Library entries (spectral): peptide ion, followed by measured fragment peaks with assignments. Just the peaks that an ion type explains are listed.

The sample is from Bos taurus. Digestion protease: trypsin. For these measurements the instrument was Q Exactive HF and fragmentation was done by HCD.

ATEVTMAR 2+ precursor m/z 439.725
112.087	7	immonium R-17
145.097	27	a_2
155.082	100	b_2-18
158.093	16	y_1-17
173.092	23	b_2
175.119	86	y_1
229.130	12	y_2-17
246.158	12	y_2
284.125	18	b_3-18
302.135	9	b_3
377.194	19	y_3
478.243	63	y_4
577.309	65	y_5
688.345	12	y_6-18
706.352	70	y_6
Confidence: 0.99

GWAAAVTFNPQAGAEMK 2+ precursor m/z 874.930
120.081	91	immonium F
129.103	62	y_1-18
130.085	16	y_1-17
147.111	31	y_1
159.091	26	immonium W
214.120	19	int(AAA)
242.150	25	int(AAV)
244.110	60	b_2
261.124	18	y_2-17
315.144	62	b_3
386.182	30	b_4
425.213	17	int(PQAGA)
429.224	18	a_5
457.219	37	b_5
535.255	32	y_5
606.286	30	y_6
831.402	100	y_8
866.414	17	p-17^2
928.420	15	y_9-17
945.443	35	y_9
1092.512	38	y_10
1193.567	98	y_11
1292.627	48	y_12
1434.718	16	y_14
Confidence: 0.99

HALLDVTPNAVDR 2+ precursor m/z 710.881
110.071	87	immonium H
158.092	7	y_1-17
175.119	50	y_1
181.108	35	a_2
209.103	100	b_2
304.176	29	b_3-18
322.187	26	b_3
435.271	7	b_4
550.299	9	b_5
671.347	17	y_6
772.393	19	y_7
871.461	32	y_8
986.488	46	y_9
1099.570	49	y_10
1212.656	68	y_11
1283.694	31	y_12
Confidence: 0.99

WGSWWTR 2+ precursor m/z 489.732
158.092	9	y_1-17
159.092	100	immonium W
175.119	41	y_1
276.167	19	y_2
462.243	37	y_3
648.326	17	y_4
735.357	29	y_5
775.354	6	y_6-17
792.376	70	y_6
Confidence: 0.99

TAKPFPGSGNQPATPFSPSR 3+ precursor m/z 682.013
120.081	29	immonium F
145.097	11	a_2
155.081	21	b_2-18
173.092	17	b_2
175.118	50	y_1
345.680	14	y_6^2
387.202	9	y_7-18^2
446.235	12	y_4
479.243	13	b_10^2
543.274	14	b_11^2
545.305	23	b_5
593.302	21	y_5
672.345	10	y_6-18
673.335	30	y_13^2
690.355	100	y_6
791.404	34	y_7
862.443	23	y_8
941.487	11	y_9-18
959.490	86	y_9
1085.540	19	b_11
Confidence: 0.99